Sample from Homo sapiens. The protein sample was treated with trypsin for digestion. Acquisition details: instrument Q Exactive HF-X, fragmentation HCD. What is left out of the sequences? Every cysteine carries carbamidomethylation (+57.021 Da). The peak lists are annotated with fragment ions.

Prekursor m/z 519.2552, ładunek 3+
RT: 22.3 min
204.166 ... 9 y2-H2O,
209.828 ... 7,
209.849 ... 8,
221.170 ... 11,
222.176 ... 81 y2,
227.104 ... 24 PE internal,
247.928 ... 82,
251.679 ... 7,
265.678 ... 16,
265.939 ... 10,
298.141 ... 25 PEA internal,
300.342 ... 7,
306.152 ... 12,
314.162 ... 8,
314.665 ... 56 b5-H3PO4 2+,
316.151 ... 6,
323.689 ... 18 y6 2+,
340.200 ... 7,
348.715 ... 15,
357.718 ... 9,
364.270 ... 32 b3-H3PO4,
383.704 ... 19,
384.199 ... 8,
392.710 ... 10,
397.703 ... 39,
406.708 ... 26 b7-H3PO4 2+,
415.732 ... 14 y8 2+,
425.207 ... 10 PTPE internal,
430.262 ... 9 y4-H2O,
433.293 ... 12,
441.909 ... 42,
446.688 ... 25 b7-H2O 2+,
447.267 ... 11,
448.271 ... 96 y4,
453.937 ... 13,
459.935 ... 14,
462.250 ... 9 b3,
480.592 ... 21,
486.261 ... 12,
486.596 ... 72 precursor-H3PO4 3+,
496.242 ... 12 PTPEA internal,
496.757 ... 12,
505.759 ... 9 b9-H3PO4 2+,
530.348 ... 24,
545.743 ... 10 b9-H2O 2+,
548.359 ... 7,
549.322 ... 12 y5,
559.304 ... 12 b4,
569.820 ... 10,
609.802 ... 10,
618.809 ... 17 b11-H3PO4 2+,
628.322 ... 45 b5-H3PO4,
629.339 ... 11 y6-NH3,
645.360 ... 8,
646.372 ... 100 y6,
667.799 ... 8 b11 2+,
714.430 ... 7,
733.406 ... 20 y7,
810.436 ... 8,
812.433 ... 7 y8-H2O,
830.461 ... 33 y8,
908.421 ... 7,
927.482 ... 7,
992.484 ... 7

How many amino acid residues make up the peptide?
Residue count: 13.

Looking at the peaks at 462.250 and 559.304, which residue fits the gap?
Observed difference: 97.054. Matching residue: proline (P). Residue mass: 97.053.

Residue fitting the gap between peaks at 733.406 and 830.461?
The separation is 97.055, consistent with proline (P) at residue mass 97.053.

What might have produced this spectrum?
K[+4.0251]R[+6.0201]S[+79.9663]PS[+79.9663]PSPTPEAK[+4.0251]
Match confidence: very strong, 99%
Close rivals: none in contention